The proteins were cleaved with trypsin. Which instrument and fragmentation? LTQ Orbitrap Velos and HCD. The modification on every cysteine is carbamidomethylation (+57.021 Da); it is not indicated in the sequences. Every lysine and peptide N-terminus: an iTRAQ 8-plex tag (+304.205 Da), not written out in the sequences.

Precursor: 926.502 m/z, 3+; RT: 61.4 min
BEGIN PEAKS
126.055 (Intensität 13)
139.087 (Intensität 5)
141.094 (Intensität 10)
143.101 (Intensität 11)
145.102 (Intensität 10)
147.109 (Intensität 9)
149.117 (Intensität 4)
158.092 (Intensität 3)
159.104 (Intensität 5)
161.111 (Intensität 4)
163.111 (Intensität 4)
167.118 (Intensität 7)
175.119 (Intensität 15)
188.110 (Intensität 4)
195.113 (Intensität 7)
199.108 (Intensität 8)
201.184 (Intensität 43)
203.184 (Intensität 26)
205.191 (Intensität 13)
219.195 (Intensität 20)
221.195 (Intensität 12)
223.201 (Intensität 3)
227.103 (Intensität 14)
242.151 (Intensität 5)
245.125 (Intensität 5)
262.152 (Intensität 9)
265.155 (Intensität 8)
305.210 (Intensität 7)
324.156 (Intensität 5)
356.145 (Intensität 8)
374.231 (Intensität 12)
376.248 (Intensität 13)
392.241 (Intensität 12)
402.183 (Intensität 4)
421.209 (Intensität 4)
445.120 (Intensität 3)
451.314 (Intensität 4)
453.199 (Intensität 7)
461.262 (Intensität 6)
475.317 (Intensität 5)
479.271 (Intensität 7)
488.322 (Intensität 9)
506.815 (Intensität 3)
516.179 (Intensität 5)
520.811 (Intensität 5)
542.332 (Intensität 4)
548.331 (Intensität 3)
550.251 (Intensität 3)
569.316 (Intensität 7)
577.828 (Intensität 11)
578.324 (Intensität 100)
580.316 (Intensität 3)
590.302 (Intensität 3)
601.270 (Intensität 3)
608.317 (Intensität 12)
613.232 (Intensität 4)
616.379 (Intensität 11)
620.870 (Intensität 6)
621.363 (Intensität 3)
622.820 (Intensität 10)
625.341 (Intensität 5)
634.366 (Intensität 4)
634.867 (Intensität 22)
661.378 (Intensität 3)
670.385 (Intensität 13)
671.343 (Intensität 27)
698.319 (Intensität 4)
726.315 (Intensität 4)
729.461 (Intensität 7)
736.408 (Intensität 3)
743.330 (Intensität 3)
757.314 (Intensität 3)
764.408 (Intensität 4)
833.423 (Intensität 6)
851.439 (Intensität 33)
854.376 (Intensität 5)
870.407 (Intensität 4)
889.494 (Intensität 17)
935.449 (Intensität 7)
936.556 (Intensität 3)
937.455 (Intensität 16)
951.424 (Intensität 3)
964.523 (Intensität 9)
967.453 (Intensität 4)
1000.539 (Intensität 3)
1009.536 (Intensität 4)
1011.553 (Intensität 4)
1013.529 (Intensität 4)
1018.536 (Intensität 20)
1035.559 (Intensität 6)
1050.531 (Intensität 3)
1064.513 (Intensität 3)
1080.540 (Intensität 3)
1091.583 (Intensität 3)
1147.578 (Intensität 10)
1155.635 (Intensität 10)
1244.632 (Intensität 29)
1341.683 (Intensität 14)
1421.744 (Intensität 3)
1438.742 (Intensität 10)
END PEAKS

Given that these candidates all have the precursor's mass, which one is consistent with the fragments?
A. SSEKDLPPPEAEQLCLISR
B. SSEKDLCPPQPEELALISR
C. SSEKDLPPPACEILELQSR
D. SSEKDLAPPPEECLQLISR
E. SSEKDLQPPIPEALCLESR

Which one? D, SSEKDLAPPPEECLQLISR. Looking at matched b and y ions, we get 12 for A, 10 for B, 10 for C, 21 for D and 9 for E.

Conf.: near certain, 99%
Explained peaks: b5^2 578.324, y10 1244.632, y11^2 671.343, b6^2 634.867, y8 1018.536, y7 889.494, y1 175.119, y11 1341.683, internal PE 227.103, b7^2 670.385, b3 608.317, b1 392.241, y5 616.379, y12 1438.742, y9 1147.578, b5 1155.635, y10^2 622.820, y2 262.152, y4 488.322, internal PEE 356.145, internal PE-CO 199.108, y6 729.461, internal PPEE 453.199, b5-H2O^2 569.316, internal PP-CO 167.118, internal PP 195.113, b2 479.271, tag ion 305.210, b2-H2O 461.262, internal PPE 324.156, b4^2 520.811, internal LQ 242.151, internal PEEC 516.179, y2-NH3 245.125, internal PPPE 421.209, internal CLQ 402.183, internal PPEEC 613.232, internal PPEECL 726.315, internal SEKD 764.408, a3 580.316, internal PEECLQ 757.314, y1-NH3 158.092, internal PPPEE 550.251, b3-H2O 590.302, y8-H2O 1000.539, b7-H2O^2 661.378, internal KD 548.331